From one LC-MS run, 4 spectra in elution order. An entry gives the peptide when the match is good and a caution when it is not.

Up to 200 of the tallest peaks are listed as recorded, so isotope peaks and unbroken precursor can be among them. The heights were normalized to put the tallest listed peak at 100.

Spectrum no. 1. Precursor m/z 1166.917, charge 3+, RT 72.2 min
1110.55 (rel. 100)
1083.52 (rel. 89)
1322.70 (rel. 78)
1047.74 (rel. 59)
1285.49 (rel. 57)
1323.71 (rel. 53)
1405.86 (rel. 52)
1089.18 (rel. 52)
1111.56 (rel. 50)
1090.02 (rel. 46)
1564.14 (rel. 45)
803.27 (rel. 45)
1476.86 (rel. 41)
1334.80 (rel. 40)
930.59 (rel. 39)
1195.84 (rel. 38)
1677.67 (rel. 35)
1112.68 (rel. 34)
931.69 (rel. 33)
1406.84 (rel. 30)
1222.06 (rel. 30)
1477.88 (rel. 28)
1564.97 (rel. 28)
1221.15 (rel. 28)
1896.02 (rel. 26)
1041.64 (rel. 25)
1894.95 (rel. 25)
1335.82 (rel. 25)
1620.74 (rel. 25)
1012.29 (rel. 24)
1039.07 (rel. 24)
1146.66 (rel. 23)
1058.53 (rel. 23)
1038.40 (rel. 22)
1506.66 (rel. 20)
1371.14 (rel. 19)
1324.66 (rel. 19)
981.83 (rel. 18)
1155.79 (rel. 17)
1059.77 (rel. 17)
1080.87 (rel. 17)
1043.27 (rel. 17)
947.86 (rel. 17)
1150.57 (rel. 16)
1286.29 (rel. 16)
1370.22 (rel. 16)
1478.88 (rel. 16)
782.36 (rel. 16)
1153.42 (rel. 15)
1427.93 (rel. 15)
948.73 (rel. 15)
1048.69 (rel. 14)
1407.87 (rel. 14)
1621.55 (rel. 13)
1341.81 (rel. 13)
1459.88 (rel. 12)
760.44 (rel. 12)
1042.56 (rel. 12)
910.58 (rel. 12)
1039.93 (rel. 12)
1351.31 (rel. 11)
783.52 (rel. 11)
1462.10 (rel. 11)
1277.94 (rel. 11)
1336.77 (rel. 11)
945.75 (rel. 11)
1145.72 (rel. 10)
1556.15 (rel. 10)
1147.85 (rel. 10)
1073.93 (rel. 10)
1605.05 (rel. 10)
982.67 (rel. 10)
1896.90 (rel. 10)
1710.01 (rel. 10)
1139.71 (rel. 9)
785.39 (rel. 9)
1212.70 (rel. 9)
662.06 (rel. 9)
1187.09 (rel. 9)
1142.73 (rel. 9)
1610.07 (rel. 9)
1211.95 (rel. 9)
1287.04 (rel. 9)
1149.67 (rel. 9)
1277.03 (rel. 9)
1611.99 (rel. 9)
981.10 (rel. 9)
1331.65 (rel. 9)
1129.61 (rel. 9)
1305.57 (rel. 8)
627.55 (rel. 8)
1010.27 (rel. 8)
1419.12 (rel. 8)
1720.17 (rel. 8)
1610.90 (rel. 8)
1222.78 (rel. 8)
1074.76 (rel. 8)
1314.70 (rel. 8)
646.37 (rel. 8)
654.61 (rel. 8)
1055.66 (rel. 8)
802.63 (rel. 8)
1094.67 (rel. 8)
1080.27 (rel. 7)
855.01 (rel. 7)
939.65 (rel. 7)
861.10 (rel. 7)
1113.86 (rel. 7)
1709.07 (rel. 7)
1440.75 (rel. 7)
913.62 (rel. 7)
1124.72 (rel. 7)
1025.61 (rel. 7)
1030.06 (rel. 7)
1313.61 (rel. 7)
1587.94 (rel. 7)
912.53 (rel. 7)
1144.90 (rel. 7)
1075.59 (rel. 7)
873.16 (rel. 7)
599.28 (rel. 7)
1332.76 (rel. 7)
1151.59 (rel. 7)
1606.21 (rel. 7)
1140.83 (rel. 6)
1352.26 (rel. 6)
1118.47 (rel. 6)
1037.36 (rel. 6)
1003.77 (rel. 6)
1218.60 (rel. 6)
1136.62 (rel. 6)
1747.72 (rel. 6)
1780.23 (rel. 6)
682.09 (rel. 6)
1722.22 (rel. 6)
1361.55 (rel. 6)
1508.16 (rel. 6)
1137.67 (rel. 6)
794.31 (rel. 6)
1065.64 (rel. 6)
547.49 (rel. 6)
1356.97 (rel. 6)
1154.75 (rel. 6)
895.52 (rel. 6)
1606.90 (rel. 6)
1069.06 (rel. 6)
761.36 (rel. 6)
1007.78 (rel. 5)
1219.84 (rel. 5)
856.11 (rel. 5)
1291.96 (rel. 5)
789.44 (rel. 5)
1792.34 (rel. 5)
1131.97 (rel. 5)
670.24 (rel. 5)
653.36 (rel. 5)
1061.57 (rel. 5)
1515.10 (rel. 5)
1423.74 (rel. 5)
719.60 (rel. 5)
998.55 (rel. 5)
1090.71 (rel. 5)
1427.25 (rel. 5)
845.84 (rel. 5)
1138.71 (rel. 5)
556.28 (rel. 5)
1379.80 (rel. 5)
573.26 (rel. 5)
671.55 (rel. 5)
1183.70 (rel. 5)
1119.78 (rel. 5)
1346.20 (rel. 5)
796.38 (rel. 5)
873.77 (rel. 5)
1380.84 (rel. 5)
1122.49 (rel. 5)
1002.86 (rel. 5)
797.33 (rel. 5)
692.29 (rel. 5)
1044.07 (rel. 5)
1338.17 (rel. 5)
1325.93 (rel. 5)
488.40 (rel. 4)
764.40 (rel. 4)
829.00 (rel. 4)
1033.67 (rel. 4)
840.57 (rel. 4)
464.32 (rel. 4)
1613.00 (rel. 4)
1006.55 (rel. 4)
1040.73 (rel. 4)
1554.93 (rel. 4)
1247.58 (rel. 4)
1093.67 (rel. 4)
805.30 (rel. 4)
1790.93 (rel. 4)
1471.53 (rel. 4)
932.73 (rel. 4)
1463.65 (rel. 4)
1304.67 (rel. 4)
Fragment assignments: no assignments
Call: no confident match

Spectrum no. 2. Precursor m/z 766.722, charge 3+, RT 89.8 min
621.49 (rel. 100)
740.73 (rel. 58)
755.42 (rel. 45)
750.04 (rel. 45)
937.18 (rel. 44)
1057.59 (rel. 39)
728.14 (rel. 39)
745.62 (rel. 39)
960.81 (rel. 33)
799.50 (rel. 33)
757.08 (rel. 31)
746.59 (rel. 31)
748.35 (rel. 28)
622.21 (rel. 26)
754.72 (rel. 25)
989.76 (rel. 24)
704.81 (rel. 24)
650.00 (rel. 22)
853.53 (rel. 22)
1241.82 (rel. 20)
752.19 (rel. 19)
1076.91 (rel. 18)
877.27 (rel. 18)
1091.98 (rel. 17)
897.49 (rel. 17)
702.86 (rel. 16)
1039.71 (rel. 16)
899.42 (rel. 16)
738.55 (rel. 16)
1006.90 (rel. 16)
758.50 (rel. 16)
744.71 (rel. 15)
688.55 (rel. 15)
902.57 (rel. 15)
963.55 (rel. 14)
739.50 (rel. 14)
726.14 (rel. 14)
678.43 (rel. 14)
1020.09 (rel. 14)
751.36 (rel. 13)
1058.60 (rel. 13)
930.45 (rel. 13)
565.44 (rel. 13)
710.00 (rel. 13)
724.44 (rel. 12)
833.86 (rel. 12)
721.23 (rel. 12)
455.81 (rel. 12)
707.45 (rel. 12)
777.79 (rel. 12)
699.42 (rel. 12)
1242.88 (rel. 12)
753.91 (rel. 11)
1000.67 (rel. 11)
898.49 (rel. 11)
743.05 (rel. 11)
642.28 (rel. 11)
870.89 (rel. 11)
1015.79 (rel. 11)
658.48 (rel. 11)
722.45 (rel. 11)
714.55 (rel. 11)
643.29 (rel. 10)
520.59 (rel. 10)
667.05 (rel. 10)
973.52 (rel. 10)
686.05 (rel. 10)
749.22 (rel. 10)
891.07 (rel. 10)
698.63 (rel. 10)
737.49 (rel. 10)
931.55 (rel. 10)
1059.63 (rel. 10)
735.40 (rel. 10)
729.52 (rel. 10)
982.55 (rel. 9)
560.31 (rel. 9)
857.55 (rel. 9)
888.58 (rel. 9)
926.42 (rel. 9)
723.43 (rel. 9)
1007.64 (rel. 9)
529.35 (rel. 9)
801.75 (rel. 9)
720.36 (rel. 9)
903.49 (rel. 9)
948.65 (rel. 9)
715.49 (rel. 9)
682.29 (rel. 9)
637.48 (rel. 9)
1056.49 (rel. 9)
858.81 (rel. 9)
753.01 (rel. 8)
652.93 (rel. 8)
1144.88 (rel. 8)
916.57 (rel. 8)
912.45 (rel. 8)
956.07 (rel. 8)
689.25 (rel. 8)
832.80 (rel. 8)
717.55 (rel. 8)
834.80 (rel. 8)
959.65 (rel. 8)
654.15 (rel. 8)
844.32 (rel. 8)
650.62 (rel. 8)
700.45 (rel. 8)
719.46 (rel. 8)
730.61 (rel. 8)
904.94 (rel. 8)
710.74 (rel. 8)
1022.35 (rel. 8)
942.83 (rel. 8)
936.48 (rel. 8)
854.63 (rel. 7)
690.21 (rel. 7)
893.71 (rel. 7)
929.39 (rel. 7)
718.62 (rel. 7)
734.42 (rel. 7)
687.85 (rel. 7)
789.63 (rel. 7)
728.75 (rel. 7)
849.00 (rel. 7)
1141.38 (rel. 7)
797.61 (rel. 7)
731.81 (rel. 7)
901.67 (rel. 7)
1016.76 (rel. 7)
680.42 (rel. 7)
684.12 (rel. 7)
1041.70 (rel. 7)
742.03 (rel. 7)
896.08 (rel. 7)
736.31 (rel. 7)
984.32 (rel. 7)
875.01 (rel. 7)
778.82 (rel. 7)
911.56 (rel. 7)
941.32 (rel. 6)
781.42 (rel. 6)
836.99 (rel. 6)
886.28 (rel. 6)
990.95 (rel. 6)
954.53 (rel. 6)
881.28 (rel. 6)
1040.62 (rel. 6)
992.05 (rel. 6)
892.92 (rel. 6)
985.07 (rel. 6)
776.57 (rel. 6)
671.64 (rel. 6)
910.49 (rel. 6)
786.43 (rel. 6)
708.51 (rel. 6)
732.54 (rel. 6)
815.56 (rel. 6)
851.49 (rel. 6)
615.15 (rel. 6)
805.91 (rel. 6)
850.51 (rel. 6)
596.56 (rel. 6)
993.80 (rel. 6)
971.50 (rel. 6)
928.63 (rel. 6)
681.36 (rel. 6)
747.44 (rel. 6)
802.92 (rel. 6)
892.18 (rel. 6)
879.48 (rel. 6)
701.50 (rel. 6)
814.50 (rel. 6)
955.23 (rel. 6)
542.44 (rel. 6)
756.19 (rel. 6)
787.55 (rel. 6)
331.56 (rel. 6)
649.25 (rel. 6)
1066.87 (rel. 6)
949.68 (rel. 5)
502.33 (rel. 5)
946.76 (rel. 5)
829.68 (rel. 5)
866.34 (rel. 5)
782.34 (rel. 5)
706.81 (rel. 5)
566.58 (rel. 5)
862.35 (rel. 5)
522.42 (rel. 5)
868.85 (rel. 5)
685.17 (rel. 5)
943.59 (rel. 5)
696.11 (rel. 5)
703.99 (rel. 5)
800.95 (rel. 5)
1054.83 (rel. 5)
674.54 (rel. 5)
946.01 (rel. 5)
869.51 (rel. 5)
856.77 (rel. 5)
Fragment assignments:
y(4): 502.33
y(5) +W: 688.55
y(7) +DV: 902.57
y(8) +I: 1015.79
y(10) +PE: 1241.82
y(10)++: 621.49
y(11)++ +E: 686.05
b(4): 542.44
b(6) +QE: 799.50
b(7) +E: 928.63
b(8) +E: 1057.59
b(15)++: 963.55
b(16)++ +L: 1020.09
b(17)++ +L: 1076.91
y(7) 13C: 903.49
y(8) 13C: 1016.76
b(8) 13C: 1058.60
y(10) 13C: 1242.88
Call: (+57.02)-EVKQQEEEPEIDVWELLK
How sure: 0.45
Lower-ranked matches: E(+57.02)VKQQEEEPEIDVWELLK (0.30); EVK(+57.02)QQEEEPEIDVWELLK (0.05)
These differ only in where the modification sits.

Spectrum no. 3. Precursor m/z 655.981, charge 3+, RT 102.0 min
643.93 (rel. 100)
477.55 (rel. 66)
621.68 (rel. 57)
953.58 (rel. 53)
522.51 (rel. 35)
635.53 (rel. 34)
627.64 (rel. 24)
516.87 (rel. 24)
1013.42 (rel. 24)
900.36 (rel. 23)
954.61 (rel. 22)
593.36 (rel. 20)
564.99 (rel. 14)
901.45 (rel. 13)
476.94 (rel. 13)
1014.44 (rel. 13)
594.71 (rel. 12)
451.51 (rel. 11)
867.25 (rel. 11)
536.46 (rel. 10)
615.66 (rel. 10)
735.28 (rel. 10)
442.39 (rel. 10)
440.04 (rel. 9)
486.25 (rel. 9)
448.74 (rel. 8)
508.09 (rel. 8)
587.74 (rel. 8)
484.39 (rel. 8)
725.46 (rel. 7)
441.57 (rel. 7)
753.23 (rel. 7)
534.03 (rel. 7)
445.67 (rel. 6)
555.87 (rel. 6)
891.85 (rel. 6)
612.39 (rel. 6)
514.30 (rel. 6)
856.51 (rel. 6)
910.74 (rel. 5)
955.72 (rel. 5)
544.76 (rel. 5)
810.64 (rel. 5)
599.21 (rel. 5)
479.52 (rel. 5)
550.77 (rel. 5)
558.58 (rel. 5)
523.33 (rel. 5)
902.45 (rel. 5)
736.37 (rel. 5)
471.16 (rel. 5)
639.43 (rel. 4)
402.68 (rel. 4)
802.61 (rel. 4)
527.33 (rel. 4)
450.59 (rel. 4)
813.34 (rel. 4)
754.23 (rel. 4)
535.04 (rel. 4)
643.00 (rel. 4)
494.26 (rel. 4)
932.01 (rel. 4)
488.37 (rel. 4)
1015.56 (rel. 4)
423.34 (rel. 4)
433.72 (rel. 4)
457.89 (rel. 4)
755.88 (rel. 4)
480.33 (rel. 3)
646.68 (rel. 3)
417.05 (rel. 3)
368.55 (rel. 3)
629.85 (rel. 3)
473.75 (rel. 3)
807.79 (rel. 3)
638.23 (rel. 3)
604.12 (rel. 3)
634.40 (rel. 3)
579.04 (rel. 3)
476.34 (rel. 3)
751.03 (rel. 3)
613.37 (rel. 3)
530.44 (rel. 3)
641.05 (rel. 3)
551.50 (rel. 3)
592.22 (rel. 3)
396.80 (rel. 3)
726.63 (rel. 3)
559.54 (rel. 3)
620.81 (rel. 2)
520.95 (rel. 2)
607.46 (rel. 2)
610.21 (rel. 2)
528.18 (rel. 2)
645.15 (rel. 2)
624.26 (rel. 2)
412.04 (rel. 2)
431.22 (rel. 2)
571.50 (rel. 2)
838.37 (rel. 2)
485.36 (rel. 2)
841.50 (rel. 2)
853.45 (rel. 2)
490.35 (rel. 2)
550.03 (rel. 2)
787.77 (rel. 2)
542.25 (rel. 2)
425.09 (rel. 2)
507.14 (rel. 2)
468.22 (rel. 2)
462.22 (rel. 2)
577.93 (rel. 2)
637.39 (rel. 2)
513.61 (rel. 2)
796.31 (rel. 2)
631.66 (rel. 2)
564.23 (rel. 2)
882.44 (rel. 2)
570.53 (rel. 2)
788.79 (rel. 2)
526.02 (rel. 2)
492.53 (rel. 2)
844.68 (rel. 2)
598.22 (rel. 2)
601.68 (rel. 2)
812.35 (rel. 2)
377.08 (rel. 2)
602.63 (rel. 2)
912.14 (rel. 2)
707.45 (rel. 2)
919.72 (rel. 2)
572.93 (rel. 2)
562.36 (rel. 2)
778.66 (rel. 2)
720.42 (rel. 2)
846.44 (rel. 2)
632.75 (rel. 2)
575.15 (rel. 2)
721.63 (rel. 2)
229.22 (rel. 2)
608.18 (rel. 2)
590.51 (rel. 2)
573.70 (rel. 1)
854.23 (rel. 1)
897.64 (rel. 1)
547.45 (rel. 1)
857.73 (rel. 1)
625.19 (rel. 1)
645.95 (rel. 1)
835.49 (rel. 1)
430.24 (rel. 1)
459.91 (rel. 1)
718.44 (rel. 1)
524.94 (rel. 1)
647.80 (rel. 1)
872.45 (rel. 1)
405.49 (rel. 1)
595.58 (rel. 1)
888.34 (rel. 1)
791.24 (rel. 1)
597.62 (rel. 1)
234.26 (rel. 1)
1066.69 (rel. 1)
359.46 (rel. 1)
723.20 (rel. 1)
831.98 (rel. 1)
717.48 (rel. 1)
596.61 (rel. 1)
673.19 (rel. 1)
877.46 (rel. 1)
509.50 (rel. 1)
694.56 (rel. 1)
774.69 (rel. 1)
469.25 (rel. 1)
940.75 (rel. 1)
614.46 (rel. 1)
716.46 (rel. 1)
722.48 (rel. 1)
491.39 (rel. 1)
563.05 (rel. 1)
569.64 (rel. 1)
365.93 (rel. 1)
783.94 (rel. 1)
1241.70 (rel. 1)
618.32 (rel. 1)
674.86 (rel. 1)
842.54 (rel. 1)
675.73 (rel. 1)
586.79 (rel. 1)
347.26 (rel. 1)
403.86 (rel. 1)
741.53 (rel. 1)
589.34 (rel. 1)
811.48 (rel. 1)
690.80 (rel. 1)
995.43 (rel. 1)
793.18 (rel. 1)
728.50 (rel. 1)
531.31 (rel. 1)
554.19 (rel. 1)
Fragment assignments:
y(4): 484.39
y(6) +LQ: 725.46
y(7) +M: 856.51
y(8) +P: 953.58
y(8)++: 477.55
b(6): 753.23
b(7) +F: 900.36
b(8) +L: 1013.42
b(10)++ +PM: 621.68
b(14)++: 867.25
b(6)-H2O: 735.28
y(4) 13C: 485.36
y(6) 13C: 726.63
b(6)-H2O 13C: 736.37
b(6) 13C: 754.23
b(7) 13C: 901.45
y(8) 13C: 954.61
b(8) 13C: 1014.44
Call: M(+15.99)MD(-18.01)FETFLPMLQHISK
How sure: 0.40
Lower-ranked matches: MM(+15.99)D(-18.01)FETFLPMLQHISK (0.20); M(+15.99)MDFE(-18.01)TFLPMLQHISK (0.15); M(+15.99)MDFET(-18.01)FLPMLQHISK (0.10)
These differ only in where the modification sits.

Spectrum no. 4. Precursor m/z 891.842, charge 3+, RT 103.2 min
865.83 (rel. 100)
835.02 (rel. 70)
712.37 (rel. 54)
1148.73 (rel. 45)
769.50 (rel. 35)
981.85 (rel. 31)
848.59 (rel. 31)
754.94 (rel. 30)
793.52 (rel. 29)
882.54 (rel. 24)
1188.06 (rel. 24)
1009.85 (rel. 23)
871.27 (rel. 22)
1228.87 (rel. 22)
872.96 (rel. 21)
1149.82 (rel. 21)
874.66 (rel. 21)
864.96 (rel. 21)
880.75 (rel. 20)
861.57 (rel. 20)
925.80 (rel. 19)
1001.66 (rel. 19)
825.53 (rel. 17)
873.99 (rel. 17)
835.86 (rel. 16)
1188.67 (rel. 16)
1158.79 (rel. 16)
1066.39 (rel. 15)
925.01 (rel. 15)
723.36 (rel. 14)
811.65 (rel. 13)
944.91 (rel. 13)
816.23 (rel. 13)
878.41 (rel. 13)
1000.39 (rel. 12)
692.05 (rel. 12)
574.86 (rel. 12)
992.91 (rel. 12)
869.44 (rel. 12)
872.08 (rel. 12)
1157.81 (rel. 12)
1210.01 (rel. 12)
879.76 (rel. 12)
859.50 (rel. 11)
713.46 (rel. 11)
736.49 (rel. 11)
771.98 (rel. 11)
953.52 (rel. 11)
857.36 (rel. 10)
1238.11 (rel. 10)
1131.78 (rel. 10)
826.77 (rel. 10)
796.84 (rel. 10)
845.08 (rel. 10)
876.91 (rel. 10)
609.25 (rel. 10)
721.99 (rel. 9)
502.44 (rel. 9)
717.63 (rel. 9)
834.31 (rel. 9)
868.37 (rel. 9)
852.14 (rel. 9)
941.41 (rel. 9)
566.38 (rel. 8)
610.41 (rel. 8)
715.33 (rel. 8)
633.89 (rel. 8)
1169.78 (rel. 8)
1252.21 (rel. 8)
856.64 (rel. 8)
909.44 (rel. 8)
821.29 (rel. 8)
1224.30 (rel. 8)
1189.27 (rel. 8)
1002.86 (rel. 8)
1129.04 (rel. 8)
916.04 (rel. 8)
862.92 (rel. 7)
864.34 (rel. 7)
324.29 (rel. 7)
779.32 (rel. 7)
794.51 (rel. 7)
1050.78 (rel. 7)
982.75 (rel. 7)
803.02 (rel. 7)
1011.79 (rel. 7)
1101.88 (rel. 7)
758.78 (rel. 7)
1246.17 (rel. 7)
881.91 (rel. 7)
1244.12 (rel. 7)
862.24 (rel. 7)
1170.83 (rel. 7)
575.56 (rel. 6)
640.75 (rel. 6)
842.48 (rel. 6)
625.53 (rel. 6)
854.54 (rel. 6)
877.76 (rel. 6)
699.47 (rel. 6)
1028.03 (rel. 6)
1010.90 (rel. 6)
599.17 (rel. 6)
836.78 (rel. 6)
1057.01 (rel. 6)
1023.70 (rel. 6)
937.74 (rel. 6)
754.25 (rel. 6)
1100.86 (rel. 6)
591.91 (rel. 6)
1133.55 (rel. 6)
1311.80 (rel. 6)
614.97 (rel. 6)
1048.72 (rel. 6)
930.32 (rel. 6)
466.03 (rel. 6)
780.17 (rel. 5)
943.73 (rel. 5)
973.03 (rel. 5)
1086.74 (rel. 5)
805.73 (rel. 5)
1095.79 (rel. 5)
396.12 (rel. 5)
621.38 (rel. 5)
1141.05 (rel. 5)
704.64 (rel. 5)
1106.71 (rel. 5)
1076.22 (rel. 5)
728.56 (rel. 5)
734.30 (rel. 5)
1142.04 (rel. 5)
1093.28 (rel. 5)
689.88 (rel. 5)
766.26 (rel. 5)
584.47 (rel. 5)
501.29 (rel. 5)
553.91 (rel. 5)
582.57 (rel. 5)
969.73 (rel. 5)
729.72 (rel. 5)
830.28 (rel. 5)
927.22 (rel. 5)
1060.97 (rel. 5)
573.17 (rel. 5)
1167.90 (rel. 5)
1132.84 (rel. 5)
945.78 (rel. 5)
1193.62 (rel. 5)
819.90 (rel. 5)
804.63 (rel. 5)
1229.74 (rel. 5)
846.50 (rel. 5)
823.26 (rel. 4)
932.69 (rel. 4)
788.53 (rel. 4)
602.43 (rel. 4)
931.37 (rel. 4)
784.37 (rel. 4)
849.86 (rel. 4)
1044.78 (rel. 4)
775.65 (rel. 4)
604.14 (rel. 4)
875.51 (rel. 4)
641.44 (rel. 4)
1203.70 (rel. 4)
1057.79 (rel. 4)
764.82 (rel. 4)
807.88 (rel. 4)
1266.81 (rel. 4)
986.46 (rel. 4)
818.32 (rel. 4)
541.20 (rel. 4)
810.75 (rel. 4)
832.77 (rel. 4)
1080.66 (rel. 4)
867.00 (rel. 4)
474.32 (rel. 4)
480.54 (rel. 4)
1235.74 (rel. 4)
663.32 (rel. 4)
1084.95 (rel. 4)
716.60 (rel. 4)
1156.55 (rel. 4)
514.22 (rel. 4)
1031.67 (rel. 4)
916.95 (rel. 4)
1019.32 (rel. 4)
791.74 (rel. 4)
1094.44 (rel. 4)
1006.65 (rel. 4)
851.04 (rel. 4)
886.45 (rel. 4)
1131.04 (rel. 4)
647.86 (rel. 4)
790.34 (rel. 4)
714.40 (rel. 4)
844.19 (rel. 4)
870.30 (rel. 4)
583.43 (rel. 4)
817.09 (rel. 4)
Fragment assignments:
y(4): 502.44
y(6) +PL: 712.37
y(7) +L: 825.53
y(10) +PLL: 1148.73
y(13)++ +PSI: 723.36
y(18)++: 941.41
b(7): 793.52
b(11): 1157.81
b(12) +A: 1228.87
b(18)++: 925.01
b(19)++ +L: 981.85
y(16)-H2O++: 835.02
y(6) 13C: 713.46
b(7) 13C: 794.51
y(10) 13C: 1149.82
b(12) 13C: 1229.74
Call: (+57.02)-AVPPEEIPPAVAPSIPLLLPLPEEK
How sure: 0.25
Lower-ranked matches: AVPPE(+57.02)EIPPAVAPSIPLLLPLPEEK (0.05); AVPPEE(+57.02)IPPAVAPSIPLLLPLPEEK (0.05)
These differ only in where the modification sits.

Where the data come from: The sample was sourced from Mus musculus. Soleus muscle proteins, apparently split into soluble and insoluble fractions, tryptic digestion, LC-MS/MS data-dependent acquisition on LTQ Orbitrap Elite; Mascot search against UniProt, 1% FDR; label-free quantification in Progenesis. Sample conditions: strain: C57BL/6J; material: soleus muscle; treatment: hindlimb unloading. Digestion was done with trypsin. Mass spectrometer: LTQ Orbitrap Elite. The fragment scans are low resolution (about ±0.5 m/z).